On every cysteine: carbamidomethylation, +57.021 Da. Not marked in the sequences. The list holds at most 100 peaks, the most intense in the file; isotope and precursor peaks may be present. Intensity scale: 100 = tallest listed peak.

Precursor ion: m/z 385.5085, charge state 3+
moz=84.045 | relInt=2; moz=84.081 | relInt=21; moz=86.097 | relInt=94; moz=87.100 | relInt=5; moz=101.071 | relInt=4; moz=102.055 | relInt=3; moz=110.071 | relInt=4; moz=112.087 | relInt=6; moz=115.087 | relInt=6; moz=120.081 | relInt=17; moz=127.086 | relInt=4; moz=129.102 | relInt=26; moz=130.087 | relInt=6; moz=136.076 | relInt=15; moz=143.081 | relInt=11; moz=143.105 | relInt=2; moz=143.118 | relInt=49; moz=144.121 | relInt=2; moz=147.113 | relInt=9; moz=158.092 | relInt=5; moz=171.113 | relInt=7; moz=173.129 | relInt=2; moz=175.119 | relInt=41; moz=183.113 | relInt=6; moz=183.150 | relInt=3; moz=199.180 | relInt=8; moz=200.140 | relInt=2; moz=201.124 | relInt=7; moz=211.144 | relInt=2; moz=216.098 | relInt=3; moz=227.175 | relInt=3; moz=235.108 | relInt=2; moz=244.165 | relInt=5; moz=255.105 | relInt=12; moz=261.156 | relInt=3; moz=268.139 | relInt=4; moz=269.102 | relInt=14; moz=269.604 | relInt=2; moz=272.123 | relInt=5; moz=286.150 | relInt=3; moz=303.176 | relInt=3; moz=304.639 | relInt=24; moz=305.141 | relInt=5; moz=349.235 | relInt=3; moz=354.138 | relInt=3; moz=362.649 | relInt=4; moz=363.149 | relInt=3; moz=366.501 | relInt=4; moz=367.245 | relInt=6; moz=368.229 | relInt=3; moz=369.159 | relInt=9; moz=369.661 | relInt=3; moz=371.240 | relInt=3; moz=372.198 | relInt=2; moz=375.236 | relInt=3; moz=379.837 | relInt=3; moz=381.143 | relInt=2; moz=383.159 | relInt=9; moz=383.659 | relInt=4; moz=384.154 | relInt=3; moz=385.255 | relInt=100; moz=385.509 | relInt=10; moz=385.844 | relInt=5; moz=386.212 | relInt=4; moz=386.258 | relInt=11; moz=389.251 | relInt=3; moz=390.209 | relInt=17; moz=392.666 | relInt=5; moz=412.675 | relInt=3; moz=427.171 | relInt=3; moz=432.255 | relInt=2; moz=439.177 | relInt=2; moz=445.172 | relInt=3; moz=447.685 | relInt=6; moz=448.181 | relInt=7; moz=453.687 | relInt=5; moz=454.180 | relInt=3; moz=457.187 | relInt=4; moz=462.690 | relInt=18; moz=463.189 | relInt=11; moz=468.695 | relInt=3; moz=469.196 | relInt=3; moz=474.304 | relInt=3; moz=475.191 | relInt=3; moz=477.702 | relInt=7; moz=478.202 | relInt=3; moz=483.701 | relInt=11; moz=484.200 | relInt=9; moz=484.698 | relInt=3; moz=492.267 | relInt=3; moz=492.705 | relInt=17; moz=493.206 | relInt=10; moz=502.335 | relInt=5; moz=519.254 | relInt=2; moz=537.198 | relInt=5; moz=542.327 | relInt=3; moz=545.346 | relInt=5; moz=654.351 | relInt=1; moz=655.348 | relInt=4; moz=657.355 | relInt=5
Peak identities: y(1) +R (175.12) | y(2) +Q (303.18) | y(3) +S (390.21) | y(4) +E (519.25) | y(7)++ +E[Cation:Ca]QV (457.19) | y(8)++ +A (492.71) | y(9)+++ +L (366.50) | b(2) +GL (171.11) | b(5) +AE[Cation:Ca]Q (537.20) | y(1)-NH3 (158.09) | y(2)-NH3 (286.15) | y(3)-H2O (372.20) | y(7)-H2O++ (448.18) | y(8)-H2O++ (483.70) | a(2) (143.12) | prec-NH3+++ (379.84) | prec+++ (385.51) | immonium E-H2O (84.05) | immonium L/I (86.10) | immonium Q (101.07) | immonium E (102.06) | immonium R-NH3 (112.09) | immonium L/I iso1 (87.10) | a(2) iso1 (144.12) | prec+++ iso1 (385.84) | y(8)-H2O++ iso1 (484.20) | y(8)-H2O++ iso2 (484.70) | y(8)++ iso1 (493.21)
Peptide call: GLAEQVESQR, carrying a calcium ion in place of two protons (+37.947 Da) at an undetermined site
Estimated probability: 0.90
Observed mass: 1153.504 Da

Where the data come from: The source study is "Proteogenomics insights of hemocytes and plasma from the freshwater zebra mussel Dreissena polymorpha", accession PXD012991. The biological material was derived from Dreissena polymorpha. The proteins were cleaved with trypsin. Run on Q Exactive.